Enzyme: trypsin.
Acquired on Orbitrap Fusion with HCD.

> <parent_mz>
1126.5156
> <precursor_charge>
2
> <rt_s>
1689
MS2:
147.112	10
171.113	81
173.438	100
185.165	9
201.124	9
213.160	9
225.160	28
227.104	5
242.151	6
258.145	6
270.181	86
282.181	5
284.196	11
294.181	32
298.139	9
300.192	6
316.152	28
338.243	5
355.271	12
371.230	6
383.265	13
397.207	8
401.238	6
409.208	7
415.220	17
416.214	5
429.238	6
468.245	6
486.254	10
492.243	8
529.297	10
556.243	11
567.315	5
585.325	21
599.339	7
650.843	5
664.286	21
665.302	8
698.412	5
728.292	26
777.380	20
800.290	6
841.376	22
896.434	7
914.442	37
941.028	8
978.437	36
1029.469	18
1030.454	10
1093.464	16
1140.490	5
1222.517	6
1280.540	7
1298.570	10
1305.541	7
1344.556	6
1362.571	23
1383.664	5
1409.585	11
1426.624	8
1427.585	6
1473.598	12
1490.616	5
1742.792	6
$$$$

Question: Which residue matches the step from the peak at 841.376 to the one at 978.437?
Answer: The step is 137.061; histidine (H) has residue mass 137.059 and matches it.

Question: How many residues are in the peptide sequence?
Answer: It contains 20 residues.

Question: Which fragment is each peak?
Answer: 147.11 is y1, 171.11 is b2, 270.18 is b3, 282.18 is int(VLS-H2O), 284.20 is int(AVL), 294.18 is y2, 298.14 is int(LSD-H2O), 300.19 is int(VLS), 316.15 is int(LSD), 355.27 is a4, 371.23 is int(AVLS), 383.27 is b4, 409.21 is y3, 415.22 is int(VLSD), 492.24 is y4-CH4SO, 556.24 is y4, 567.32 is b6-H2O, 585.33 is b6, 698.41 is b7, 728.29 is y6, 777.38 is y7-CH4SO, 841.38 is y7, 914.44 is y8-CH4SO, 978.44 is y8, 1029.47 is y9-CH4SO, 1093.46 is y9, 1305.54 is y11-CH4SO, 1362.57 is y12-CH4SO, 1490.62 is y13-CH4SO

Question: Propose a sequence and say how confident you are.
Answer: VAVLSDIQGM[Oxidation]EDHLGDM[Oxidation]DFK
ID confidence: 0.99
Alternative assignments: nothing close

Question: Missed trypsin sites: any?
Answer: Zero missed sites.

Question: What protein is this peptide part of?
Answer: Polyribonucleotide nucleotidyltransferase (pnp, Q18BI4), residues 477 to 496.